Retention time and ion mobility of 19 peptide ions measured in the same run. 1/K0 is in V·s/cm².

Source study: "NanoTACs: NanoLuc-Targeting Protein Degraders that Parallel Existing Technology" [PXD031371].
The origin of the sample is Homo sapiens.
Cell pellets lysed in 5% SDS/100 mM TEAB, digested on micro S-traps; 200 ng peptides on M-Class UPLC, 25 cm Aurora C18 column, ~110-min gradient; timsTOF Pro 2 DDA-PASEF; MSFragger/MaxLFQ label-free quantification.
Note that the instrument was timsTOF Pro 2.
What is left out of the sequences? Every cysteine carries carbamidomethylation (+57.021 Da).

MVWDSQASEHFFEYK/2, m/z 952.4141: 88.3 min, 1/K0 1.156
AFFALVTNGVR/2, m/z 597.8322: 88.4 min, 1/K0 0.928
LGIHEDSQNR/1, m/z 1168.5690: 14.0 min, 1/K0 1.509
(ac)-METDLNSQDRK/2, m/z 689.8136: 45.9 min, 1/K0 0.964
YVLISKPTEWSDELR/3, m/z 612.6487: 85.4 min, 1/K0 0.818
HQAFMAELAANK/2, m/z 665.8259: 53.5 min, 1/K0 0.916
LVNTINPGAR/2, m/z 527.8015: 43.3 min, 1/K0 0.821
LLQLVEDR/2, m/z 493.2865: 62.5 min, 1/K0 0.828
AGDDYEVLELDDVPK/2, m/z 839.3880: 89.7 min, 1/K0 1.036
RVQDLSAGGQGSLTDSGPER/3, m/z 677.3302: 49.6 min, 1/K0 0.830
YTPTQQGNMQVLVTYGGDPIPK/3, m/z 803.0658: 90.0 min, 1/K0 1.013
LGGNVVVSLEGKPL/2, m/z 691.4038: 85.1 min, 1/K0 0.960
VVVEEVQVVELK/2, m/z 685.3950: 79.8 min, 1/K0 0.975
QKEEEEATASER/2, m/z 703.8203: 11.5 min, 1/K0 0.927
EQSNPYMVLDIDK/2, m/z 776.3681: 85.5 min, 1/K0 0.990
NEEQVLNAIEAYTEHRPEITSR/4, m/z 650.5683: 92.9 min, 1/K0 0.870
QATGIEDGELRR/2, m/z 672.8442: 39.5 min, 1/K0 0.931
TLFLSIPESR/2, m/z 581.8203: 85.5 min, 1/K0 0.883
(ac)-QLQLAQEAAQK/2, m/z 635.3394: 53.8 min, 1/K0 0.921